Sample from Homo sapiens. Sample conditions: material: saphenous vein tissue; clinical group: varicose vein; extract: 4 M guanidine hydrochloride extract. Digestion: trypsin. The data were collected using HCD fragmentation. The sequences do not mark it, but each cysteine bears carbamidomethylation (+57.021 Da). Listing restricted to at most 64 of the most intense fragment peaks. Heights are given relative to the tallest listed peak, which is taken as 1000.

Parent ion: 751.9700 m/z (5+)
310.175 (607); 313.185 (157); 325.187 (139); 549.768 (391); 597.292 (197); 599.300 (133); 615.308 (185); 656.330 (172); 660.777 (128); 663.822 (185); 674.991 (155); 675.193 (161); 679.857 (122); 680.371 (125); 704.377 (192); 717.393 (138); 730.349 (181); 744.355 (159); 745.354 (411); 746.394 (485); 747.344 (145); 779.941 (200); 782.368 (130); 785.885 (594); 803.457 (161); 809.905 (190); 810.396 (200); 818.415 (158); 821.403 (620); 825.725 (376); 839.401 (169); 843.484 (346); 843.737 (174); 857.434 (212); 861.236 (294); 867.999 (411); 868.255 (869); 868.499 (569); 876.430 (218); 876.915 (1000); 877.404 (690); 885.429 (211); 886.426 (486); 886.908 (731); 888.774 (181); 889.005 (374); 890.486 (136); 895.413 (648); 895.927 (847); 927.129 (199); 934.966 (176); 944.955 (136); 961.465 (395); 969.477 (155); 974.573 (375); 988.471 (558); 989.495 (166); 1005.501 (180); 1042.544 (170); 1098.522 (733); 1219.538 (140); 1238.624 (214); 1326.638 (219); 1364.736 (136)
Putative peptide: LGSNDKEIMKELMENGPVQALMEVHEDFFLYK via the M+1 peak
Posterior probability: 0.80
Runners-up: LGSNDKEIMKELMEN[+0.9840]GPVQALMEVHEDFFLYK (prob. 0.10)
Protein match: Tubulointerstitial nephritis antigen-like (TINAGL1, Q9GZM7) | Observed mass: 3754.814 Da (M+1 peak)
Fragment annotation under the best match:
310.175 → y_2+
717.393 → y_5+
961.465 → y_7+
1098.522 → y_8+
549.768 → y_8++
599.300 → y_9++
1326.638 → y_10+
663.822 → y_10++
785.885 → y_12++
821.403 → y_13++
885.429 → y_14++
934.966 → y_15++
674.991 → y_17+++
615.308 → b_6+
744.355 → b_7+
857.434 → b_8+
988.471 → b_9+
679.857 → b_12++
809.905 → b_14++
895.413 → b_16++
597.292 → b_16+++
810.396 → b_22+++
886.426 → b_24+++
876.430 → y_14-H2O++
876.915 → y_14-NH3++
886.908 → b_16-NH3++
313.185 → internal-QAL
325.187 → internal-PVQ
745.354 → b_7+ iso1